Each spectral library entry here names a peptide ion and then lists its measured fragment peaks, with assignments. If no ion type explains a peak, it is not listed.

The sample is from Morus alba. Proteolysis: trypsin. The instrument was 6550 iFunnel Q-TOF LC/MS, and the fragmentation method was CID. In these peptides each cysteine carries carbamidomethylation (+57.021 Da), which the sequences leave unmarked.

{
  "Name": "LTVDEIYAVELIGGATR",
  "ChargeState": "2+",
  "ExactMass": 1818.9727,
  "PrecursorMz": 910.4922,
  "x": [72.080, 86.095, 187.141, 358.159, 386.217, 404.219, 429.228, 445.191, 461.246, 540.274, 558.283, 574.321, 653.351, 671.359, 687.410, 816.451, 834.423, 887.454, 905.464, 915.522, 986.570, 1149.617, 1228.626, 1262.703, 1391.733],
  "i": [7012, 1632, 2285, 2954, 2598, 3184, 1661, 1532, 10000, 2247, 2893, 5386, 5630, 3005, 4409, 9106, 1774, 1370, 1592, 4495, 3560, 5703, 2178, 1775, 2021],
  "ann": ["immonium V", "immonium L/I", "a2", "DEI internal", "y4-H2O", "y4", "b4", "TVDE internal", "y5", "b5-H2O", "b5", "y6", "b6-H2O", "b6", "y7", "y8", "b7", "b8-H2O", "b8", "y9", "y10", "y11", "b11-H2O", "y12", "y13"]
}
Posterior probability: 98%

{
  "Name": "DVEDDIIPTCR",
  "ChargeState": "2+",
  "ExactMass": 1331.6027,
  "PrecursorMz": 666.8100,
  "x": [70.065, 72.078, 86.094, 187.108, 215.102, 457.227, 459.170, 533.250, 574.196, 646.333, 659.284, 669.271, 687.279, 759.416, 772.369, 782.352, 800.360, 874.447, 989.469, 1118.508],
  "i": [379, 585, 476, 2808, 2021, 183, 646, 10000, 1611, 2482, 349, 435, 2242, 719, 379, 260, 1069, 759, 1042, 437],
  "ann": ["immonium P", "immonium V", "immonium L/I", "a2", "b2", "DDII internal", "b4", "y4", "b5", "y5", "a6", "b6-H2O", "b6", "y6", "a7", "b7-H2O", "b7", "y7", "y8", "y9"]
}
Posterior probability: 99%

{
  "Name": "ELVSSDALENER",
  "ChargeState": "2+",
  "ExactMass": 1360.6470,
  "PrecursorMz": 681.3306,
  "x": [72.080, 86.095, 158.090, 175.118, 225.121, 243.132, 304.157, 342.198, 411.215, 418.197, 510.731, 516.255, 547.254, 672.333, 684.320, 731.364, 846.394, 933.420, 1002.454, 1020.463, 1119.521, 1169.522],
  "i": [1946, 3889, 3081, 2754, 2485, 10000, 835, 2349, 827, 1186, 2607, 2654, 1243, 1525, 1831, 3948, 1226, 2690, 827, 9551, 2957, 1487],
  "ann": ["immonium V", "immonium L/I", "y1-NH3", "y1", "b2-H2O", "b2", "y2", "b3", "b4-H2O", "y3", "y9++", "b5", "y4", "parent-H2O++", "b7-H2O", "y6", "y7", "y8", "y9-H2O", "y9", "y10", "b11-H2O"]
}
Posterior probability: 99%

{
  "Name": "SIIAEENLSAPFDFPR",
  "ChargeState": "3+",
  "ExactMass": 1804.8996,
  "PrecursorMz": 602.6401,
  "x": [70.064, 84.044, 86.096, 173.126, 201.120, 272.168, 314.204, 360.155, 389.696, 419.240, 646.824, 681.335, 740.338, 757.375, 778.382, 803.387, 849.425, 936.460],
  "i": [2713, 1829, 10000, 5542, 7475, 2442, 2658, 2619, 8876, 2038, 2117, 1822, 2082, 3511, 7864, 1514, 2833, 1959],
  "ann": ["immonium P", "immonium E-H2O", "immonium L/I", "a2", "b2", "y2", "b3", "PFD internal", "y6++", "y3", "y11++", "y5", "b7-NH3", "b7", "y6", "y14++", "y7", "y8"]
}
Posterior probability: 99%